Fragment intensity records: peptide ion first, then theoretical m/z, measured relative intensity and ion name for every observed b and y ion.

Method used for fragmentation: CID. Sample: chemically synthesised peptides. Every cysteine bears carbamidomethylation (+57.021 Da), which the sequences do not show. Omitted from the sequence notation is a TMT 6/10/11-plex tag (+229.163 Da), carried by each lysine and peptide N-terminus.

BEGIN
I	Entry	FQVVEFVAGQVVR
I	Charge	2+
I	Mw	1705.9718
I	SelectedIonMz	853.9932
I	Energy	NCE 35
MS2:
373.256; 3% <y3> | 377.239; 30% <b1> | 501.314; 3% <y4> | 505.297; 62% <b2> | 558.336; 15% <y5> | 604.366; 54% <b3> | 629.373; 26% <y6> | 703.434; 50% <b4> |
728.441; 25% <y7> | 832.477; 88% <b5> | 875.510; 64% <y8> | 979.545; 54% <b6> | 1004.552; 73% <y9> | 1078.613; 41% <b7> | 1103.621; 100% <y10> | 1149.651; 27% <b8> |
1202.689; 57% <y11> | 1206.672; 8% <b9> | 1330.748; 56% <y12> | 1334.731; 15% <b10> | 1433.799; 10% <b11> | 1532.867; 11% <b12>
END

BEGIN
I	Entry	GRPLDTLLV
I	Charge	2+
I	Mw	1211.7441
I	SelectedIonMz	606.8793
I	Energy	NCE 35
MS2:
231.170; 5% <y2> | 327.218; 4% <b4 2+> | 384.732; 83% <b5 2+> | 435.256; 16% <b6 2+> | 443.293; 5% <b2> | 491.798; 54% <b7 2+> | 540.346; 4% <b3> | 548.340; 100% <b8 2+> |
653.430; 3% <b4> | 768.457; 5% <b5> | 770.466; 2% <y7> | 869.504; 4% <b6> | 982.588; 17% <b7> | 1095.672; 3% <b8>
END

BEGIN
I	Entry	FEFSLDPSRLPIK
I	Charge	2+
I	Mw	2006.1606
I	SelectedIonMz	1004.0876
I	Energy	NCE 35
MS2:
376.276; 3% <y1> | 377.239; 2% <b1> | 506.281; 6% <b2> | 520.345; 12% <y7 2+> | 586.413; 7% <y3> | 653.350; 3% <b3> | 699.497; 4% <y4> | 740.382; 4% <b4> |
751.451; 5% <y11 2+> | 815.972; 2% <y12 2+> | 853.466; 4% <b5> | 942.630; 1% <y6> | 968.493; 91% <b6> | 1039.682; 100% <y7> | 1154.709; 4% <y8> | 1267.794; 1% <y9> |
1308.679; 3% <b9> | 1354.826; 3% <y10> | 1421.763; 3% <b10> | 1501.894; 4% <y11> | 1630.937; 2% <y12> | 1631.899; 4% <b12>
END

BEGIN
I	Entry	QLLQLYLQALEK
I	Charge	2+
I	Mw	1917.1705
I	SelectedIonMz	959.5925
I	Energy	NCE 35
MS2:
358.229; 30% <b1> | 376.276; 56% <y1> | 471.313; 53% <b2> | 505.318; 35% <y2> | 547.326; 1% <y7 2+> | 584.397; 59% <b3> | 603.868; 4% <y8 2+> | 618.402; 31% <y3> |
667.898; 4% <y9 2+> | 689.440; 49% <y4> | 712.456; 100% <b4> | 724.440; 2% <y10 2+> | 780.982; 1% <y11 2+> | 817.498; 52% <y5> | 825.540; 89% <b5> | 930.582; 83% <y6> |
988.603; 69% <b6> | 1093.646; 86% <y7> | 1101.687; 64% <b7> | 1206.729; 56% <y8> | 1229.745; 38% <b8> | 1300.783; 33% <b9> | 1334.788; 63% <y9> | 1413.867; 17% <b10> |
1447.872; 45% <y10> | 1542.909; 36% <b11> | 1560.956; 35% <y11>
END

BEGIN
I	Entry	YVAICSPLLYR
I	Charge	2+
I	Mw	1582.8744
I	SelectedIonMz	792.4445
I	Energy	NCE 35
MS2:
338.182; 7% <y2> | 393.234; 83% <b1> | 451.266; 4% <y3> | 492.302; 63% <b2> | 511.279; 1% <y8 2+> | 546.797; 1% <y9 2+> | 563.339; 88% <b3> | 564.350; 27% <y4> |
661.403; 22% <y5> | 676.423; 50% <b4> | 748.435; 35% <y6> | 836.454; 26% <b5> | 908.466; 69% <y7> | 923.486; 38% <b6> | 1020.539; 2% <b7> | 1021.550; 41% <y8> |
1092.587; 100% <y9> | 1133.623; 23% <b8> | 1191.655; 75% <y10> | 1246.707; 19% <b9> | 1409.770; 11% <b10>
END

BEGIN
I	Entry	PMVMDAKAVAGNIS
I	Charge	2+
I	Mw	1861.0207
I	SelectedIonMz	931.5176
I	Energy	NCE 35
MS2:
458.263; 8% <b2> | 530.322; 1% <y9 2+> | 557.332; 8% <b3> | 616.351; 12% <b7 2+> | 651.869; 25% <b8 2+> | 653.355; 4% <y11 2+> | 688.372; 6% <b4> | 701.404; 39% <b9 2+> |
702.890; 6% <y12 2+> | 736.922; 34% <b10 2+> | 765.433; 14% <b11 2+> | 803.399; 39% <b5> | 822.454; 100% <b12 2+> | 874.436; 6% <b6> | 878.996; 73% <b13 2+> | 988.599; 3% <y8> |
1059.636; 25% <y9> | 1174.663; 5% <y10> | 1231.694; 3% <b7> | 1302.731; 3% <b8> | 1305.703; 6% <y11> | 1401.800; 3% <b9> | 1404.772; 2% <y12>
END

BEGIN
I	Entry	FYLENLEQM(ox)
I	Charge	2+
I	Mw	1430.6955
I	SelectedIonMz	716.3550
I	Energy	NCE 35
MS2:
294.112; 27% <y2> | 377.239; 3% <b1> | 423.154; 10% <y3> | 536.238; 9% <y4> | 540.302; 8% <b2> | 650.281; 17% <y5> | 653.386; 18% <b3> | 779.324; 9% <y6> |
782.429; 28% <b4> | 892.408; 6% <y7> | 896.472; 23% <b5> | 1009.556; 70% <b6> | 1055.471; 3% <y8> | 1138.598; 100% <b7> | 1266.657; 54% <b8>
END

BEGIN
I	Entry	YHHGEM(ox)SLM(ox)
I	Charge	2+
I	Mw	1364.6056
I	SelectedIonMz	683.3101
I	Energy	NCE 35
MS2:
279.137; 2% <y2> | 366.169; 2% <y3> | 393.234; 4% <b1> | 418.667; 1% <y7 2+> | 427.211; 5% <b5 2+> | 500.729; 18% <b6 2+> | 513.205; 4% <y4> | 530.292; 21% <b2> |
544.245; 8% <b7 2+> | 600.787; 49% <b8 2+> | 642.247; 100% <y5> | 667.351; 18% <b3> | 699.269; 3% <y6> | 724.373; 6% <b4> | 836.328; 11% <y7> | 853.415; 8% <b5> |
973.387; 2% <y8> | 1000.451; 4% <b6> | 1200.567; 2% <b8>
END

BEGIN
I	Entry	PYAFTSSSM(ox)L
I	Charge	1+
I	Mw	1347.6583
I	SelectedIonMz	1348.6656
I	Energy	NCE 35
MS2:
490.286; 32% <b2> | 561.323; 57% <b3> | 708.392; 88% <b4> | 788.349; 2% <y7> | 809.440; 86% <b5> | 859.387; 2% <y8> | 896.472; 75% <b6> | 983.504; 75% <b7> |
1022.450; 1% <y9> | 1070.536; 100% <b8> | 1217.571; 72% <b9>
END

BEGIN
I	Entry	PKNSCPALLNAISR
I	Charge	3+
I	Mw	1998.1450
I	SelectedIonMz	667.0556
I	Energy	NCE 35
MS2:
262.151; 3% <y2> | 342.744; 6% <b2 2+> | 375.235; 1% <y3> | 399.766; 13% <b3 2+> | 429.264; 13% <y8 2+> | 443.282; 19% <b4 2+> | 446.272; 5% <y4> | 477.790; 19% <y9 2+> |
523.297; 100% <b5 2+> | 557.805; 3% <y10 2+> | 560.315; 18% <y5> | 571.823; 8% <b6 2+> | 601.322; 1% <y11 2+> | 607.342; 84% <b7 2+> | 658.343; 6% <y12 2+> | 673.399; 19% <y6> |
684.481; 3% <b2> | 720.426; 28% <b9 2+> | 777.447; 27% <b10 2+> | 786.483; 20% <y7> | 798.524; 3% <b3> | 812.966; 46% <b11 2+> | 836.972; 5% <y13 2+> | 857.520; 10% <y8> |
869.508; 13% <b12 2+> | 885.556; 44% <b4> | 913.024; 27% <b13 2+> | 954.573; 62% <y9> | 1045.586; 6% <b5> | 1114.604; 8% <y10> | 1201.636; 4% <y11> | 1315.679; 1% <y12>
END

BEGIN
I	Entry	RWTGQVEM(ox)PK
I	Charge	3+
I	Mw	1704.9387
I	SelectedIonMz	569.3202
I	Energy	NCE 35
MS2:
188.642; 1% <y1 2+> | 237.168; 16% <y2 2+> | 286.679; 2% <b2 2+> | 310.686; 5% <y3 2+> | 337.203; 2% <b3 2+> | 365.714; 3% <b4 2+> | 375.207; 2% <y4 2+> | 376.276; 26% <y1> |
386.271; 4% <b1> | 424.741; 2% <y5 2+> | 429.743; 24% <b5 2+> | 473.328; 100% <y2> | 479.277; 27% <b6 2+> | 488.770; 5% <y6 2+> | 517.281; 6% <y7 2+> | 543.798; 99% <b7 2+> |
572.351; 2% <b2> | 617.316; 39% <b8 2+> | 620.364; 22% <y3> | 660.845; 2% <y9 2+> | 665.842; 8% <b9 2+> | 673.398; 3% <b3> | 730.420; 5% <b4> | 749.406; 14% <y4> |
848.475; 3% <y5> | 858.478; 7% <b5> | 957.547; 6% <b6> | 976.534; 1% <y6> | 1086.589; 7% <b7> | 1134.603; 1% <y8> | 1233.625; 2% <b8>
END